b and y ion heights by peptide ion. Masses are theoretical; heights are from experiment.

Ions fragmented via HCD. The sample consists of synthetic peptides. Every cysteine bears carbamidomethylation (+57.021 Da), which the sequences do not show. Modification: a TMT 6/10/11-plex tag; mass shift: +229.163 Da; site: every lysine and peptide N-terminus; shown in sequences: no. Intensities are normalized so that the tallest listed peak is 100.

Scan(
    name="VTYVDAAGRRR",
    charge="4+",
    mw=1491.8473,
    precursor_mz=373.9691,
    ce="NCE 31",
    ms2=[
    (175.119, 30.0, "y1"),
    (229.477, 6.0, "y6+++"),
    (267.819, 2.0, "y7+++"),
    (272.675, 2.0, "y4++"),
    (308.194, 9.0, "y5++"),
    (329.239, 33.0, "b1"),
    (331.220, 1.0, "y2"),
    (343.712, 48.0, "y6++"),
    (401.226, 100.0, "y7++"),
    (430.286, 89.0, "b2"),
    (450.760, 35.0, "y8++"),
    (532.291, 3.0, "y9++"),
    (593.350, 58.0, "b3"),
    (692.418, 2.0, "b4"),
    (807.445, 2.0, "b5")
]
)

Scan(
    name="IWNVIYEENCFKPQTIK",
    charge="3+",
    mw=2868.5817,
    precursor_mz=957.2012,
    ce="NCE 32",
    ms2=[
    (343.254, 50.0, "b1"),
    (376.276, 41.7, "y1"),
    (489.360, 8.3, "y2"),
    (529.334, 16.7, "b2"),
    (586.892, 16.7, "y6++"),
    (590.407, 8.3, "y3"),
    (643.377, 25.0, "b3"),
    (660.426, 8.3, "y7++"),
    (740.442, 8.3, "y8++"),
    (742.445, 33.3, "b4"),
    (797.463, 16.7, "y9++"),
    (815.519, 100.0, "y5"),
    (855.529, 33.3, "b5"),
    (861.984, 16.7, "y10++"),
    (926.506, 8.3, "y11++"),
    (1008.037, 25.0, "y12++"),
    (1018.592, 8.3, "b6"),
    (1028.042, 66.7, "b12++"),
    (1064.579, 25.0, "y13++"),
    (1114.114, 8.3, "y14++"),
    (1147.635, 8.3, "b7"),
    (1171.135, 8.3, "y15++"),
    (1264.175, 25.0, "y16++")
]
)

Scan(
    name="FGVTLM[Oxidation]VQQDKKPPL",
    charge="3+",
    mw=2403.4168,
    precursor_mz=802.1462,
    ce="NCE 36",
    ms2=[
    (132.102, 1.0, "y1"),
    (229.155, 37.0, "y2"),
    (326.207, 100.0, "y3"),
    (377.239, 26.0, "b1"),
    (434.260, 28.0, "b2"),
    (520.865, 99.0, "y5++"),
    (533.328, 37.0, "b3"),
    (578.379, 7.0, "y6++"),
    (634.376, 41.0, "b4"),
    (642.408, 11.0, "y7++"),
    (683.465, 18.0, "y4"),
    (706.437, 9.0, "y8++"),
    (747.460, 38.0, "b5"),
    (755.971, 10.0, "y9++"),
    (829.489, 15.0, "y10++"),
    (861.487, 5.0, "b11++"),
    (894.496, 9.0, "b6"),
    (936.555, 2.0, "y12++"),
    (993.564, 4.0, "b7"),
    (1014.600, 3.0, "y14++"),
    (1040.116, 2.0, "b12++"),
    (1040.723, 7.0, "y5"),
    (1088.642, 2.0, "b13++"),
    (1155.750, 5.0, "y6"),
    (1283.809, 6.0, "y7"),
    (1364.708, 5.0, "b10"),
    (1411.867, 3.0, "y8")
]
)

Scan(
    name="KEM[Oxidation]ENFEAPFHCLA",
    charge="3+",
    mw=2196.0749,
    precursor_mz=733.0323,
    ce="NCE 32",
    ms2=[
    (203.139, 2.0, "y2"),
    (294.218, 2.0, "b1++"),
    (358.739, 6.0, "b2++"),
    (363.170, 10.0, "y3"),
    (432.257, 2.0, "b3++"),
    (496.778, 4.0, "b4++"),
    (500.229, 12.0, "y4"),
    (553.799, 10.0, "b5++"),
    (587.428, 2.0, "b1"),
    (627.334, 13.0, "b6++"),
    (691.855, 49.0, "b7++"),
    (716.471, 1.0, "b2"),
    (727.374, 100.0, "b8++"),
    (775.900, 15.0, "b9++"),
    (815.387, 2.0, "y7"),
    (849.434, 41.0, "b10++"),
    (917.964, 2.0, "b11++"),
    (1382.703, 2.0, "b7"),
    (1453.740, 2.0, "b8")
]
)

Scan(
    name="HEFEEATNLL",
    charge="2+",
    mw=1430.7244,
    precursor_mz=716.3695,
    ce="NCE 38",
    ms2=[
    (132.102, 2.0, "y1"),
    (245.186, 8.0, "y2"),
    (367.229, 19.0, "b1"),
    (451.216, 100.0, "b5++"),
    (486.735, 43.0, "b6++"),
    (496.272, 37.0, "b2"),
    (537.259, 7.0, "b7++"),
    (594.280, 2.0, "b8++"),
    (643.340, 26.0, "b3"),
    (650.822, 3.0, "b9++"),
    (772.383, 40.0, "b4"),
    (901.425, 40.0, "b5"),
    (972.462, 22.0, "b6"),
    (1073.510, 6.0, "b7"),
    (1187.553, 14.0, "b8")
]
)

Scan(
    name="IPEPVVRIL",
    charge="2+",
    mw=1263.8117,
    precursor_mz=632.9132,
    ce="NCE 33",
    ms2=[
    (245.186, 2.0, "y2"),
    (343.254, 100.0, "b1"),
    (348.742, 1.0, "y6++"),
    (401.287, 1.0, "y3"),
    (461.790, 1.0, "y8++"),
    (510.824, 18.0, "b7++"),
    (567.366, 5.0, "b8++"),
    (569.350, 16.0, "b3"),
    (696.477, 17.0, "y6"),
    (765.471, 5.0, "b5"),
    (864.539, 2.0, "b6"),
    (922.572, 50.0, "y8")
]
)

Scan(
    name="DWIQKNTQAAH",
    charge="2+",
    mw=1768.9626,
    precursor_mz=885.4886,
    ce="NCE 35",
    ms2=[
    (156.077, 100.0, "y1"),
    (227.114, 14.0, "y2"),
    (298.151, 10.0, "y3"),
    (345.197, 58.0, "b1"),
    (527.257, 5.0, "y5"),
    (531.276, 21.0, "b2"),
    (565.342, 7.0, "b5++"),
    (622.364, 14.0, "b6++"),
    (644.361, 18.0, "b3"),
    (672.887, 24.0, "b7++"),
    (713.394, 6.0, "y10++"),
    (736.917, 78.0, "b8++"),
    (772.419, 75.0, "b4"),
    (807.954, 54.0, "b10++"),
    (998.558, 7.0, "y7"),
    (1126.617, 7.0, "y8"),
    (1129.677, 6.0, "b5"),
    (1243.720, 7.0, "b6"),
    (1425.780, 4.0, "y10"),
    (1472.826, 5.0, "b8"),
    (1543.863, 6.0, "b9"),
    (1614.900, 11.0, "b10")
]
)

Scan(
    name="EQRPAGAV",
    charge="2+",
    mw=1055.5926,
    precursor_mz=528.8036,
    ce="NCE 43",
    ms2=[
    (118.086, 56.9, "y1"),
    (189.123, 37.3, "y2"),
    (359.213, 100.0, "b1"),
    (414.235, 64.7, "y5"),
    (434.746, 23.5, "b6++"),
    (470.264, 13.7, "b7++"),
    (487.271, 58.8, "b2"),
    (570.336, 11.8, "y6"),
    (698.394, 100.0, "y7")
]
)

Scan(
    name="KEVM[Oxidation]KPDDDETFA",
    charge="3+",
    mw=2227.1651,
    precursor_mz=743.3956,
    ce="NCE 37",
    ms2=[
    (237.123, 100.0, "y2"),
    (294.218, 22.2, "b1++"),
    (338.171, 5.6, "y3"),
    (358.739, 97.2, "b2++"),
    (408.273, 38.9, "b3++"),
    (481.791, 5.6, "b4++"),
    (587.428, 22.2, "b1"),
    (660.420, 11.1, "b5++"),
    (766.460, 11.1, "b7++"),
    (815.539, 16.7, "b3"),
    (823.973, 5.6, "b8++"),
    (881.487, 16.7, "b9++"),
    (909.347, 5.6, "y8"),
    (946.008, 16.7, "b10++"),
    (996.532, 11.1, "b11++"),
    (1266.605, 5.6, "y9")
]
)

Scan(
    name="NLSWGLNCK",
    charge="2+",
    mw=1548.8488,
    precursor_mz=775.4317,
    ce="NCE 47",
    ms2=[
    (344.213, 100.0, "b1"),
    (376.276, 15.0, "y1"),
    (457.297, 25.0, "b2"),
    (536.306, 10.0, "y2"),
    (544.329, 25.0, "b3"),
    (650.349, 7.0, "y3"),
    (730.409, 3.0, "b4"),
    (763.433, 2.0, "y4"),
    (787.430, 7.0, "b5"),
    (820.455, 5.0, "y5"),
    (1006.534, 1.0, "y6")
]
)